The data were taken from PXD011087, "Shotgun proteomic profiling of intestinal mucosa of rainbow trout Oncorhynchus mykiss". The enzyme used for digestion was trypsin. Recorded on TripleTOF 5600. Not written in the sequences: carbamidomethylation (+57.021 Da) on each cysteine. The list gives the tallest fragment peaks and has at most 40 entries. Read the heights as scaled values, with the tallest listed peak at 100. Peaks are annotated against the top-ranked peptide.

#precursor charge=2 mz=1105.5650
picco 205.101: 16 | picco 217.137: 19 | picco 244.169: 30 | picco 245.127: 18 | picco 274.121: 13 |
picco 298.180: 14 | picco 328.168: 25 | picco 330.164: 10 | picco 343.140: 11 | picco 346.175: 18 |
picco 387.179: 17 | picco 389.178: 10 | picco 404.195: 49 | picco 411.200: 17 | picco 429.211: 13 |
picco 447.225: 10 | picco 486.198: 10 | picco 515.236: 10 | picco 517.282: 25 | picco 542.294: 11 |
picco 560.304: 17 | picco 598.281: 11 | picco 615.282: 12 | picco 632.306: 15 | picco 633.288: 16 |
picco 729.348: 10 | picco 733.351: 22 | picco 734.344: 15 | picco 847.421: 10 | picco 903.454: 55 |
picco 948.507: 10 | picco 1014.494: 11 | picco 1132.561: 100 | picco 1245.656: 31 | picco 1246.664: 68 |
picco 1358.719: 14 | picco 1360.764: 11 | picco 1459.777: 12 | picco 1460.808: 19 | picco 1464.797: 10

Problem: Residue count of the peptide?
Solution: Its length is 20 residues.

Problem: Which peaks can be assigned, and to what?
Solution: y10 1132.56; y8 903.45; y3 404.20; y11 1245.66; y2 244.17; y4 517.28; PFT-H2O internal 328.17; y6 733.35; PF internal 245.13; PFT internal 346.18; PFTTL internal 560.30; b2 205.10; y5 632.31; y12 1358.72; b3-H2O 274.12; y13 1459.78; y5-NH3 615.28; y9-NH3 1014.49; PFTT internal 447.23; b5-NH3 486.20; LTD internal 330.16

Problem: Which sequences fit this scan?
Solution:
1. GFSNPFTTLITQGLTDICPK	99%

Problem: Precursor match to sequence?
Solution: Theoretical m/z 1105.5617; mass error +3.0 ppm.

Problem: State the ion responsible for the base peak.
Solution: Assignment for m/z 1132.561: y10, i.e. the last 10 residues (TQGLTDICPK), charge 1+.